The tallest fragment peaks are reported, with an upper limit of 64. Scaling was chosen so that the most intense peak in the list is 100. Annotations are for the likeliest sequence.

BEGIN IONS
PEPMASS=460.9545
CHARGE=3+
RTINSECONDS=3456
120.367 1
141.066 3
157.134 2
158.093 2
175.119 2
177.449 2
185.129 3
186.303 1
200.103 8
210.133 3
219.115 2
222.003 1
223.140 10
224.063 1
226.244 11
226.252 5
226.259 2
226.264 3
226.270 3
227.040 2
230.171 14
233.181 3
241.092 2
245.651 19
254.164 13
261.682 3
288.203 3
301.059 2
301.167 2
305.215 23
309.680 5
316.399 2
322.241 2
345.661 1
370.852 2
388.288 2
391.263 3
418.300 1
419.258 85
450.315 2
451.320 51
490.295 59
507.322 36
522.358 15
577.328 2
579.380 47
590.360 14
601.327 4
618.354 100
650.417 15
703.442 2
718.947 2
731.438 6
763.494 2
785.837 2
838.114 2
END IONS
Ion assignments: 157.134 (internal LA-CO), 185.129 (internal LA), 200.103 (internal AQ), 261.682 (y2^2+), 305.215 (whole tag), 391.263 (a1), 419.258 (b1), 451.320 (y1), 490.295 (b2), 522.358 (y2), 579.380 (y3), 590.360 (a3), 601.327 (b3-NH3), 618.354 (b3), 650.417 (y4), 703.442 (a4), 731.438 (b4), 763.494 (y5)
Best match: (tmtpro)-NAQLAGAK(tmtpro)
Reliability: almost certain
Not ruled out: none in contention
Modifications: a TMTpro tag on the N-terminus and a TMTpro tag on K8
Calculated mass: 1379.8382 Da
Precursor error: +2.5 ppm
Bond coverage: 7 of 7
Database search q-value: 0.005
Protein match: Glutamate carboxypeptidase 2 (Folh1, P70627)
Organism: Rattus norvegicus
Neutral mass: 1379.842 Da
Residues whose order the peaks leave open: none

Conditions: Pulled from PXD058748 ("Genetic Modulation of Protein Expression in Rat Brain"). Species: Rattus norvegicus. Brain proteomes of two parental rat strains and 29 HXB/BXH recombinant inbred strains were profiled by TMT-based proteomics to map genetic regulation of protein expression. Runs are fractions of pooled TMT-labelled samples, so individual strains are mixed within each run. Enzymatic digestion was performed using trypsin. Instrument = Orbitrap Fusion; fragmentation = HCD.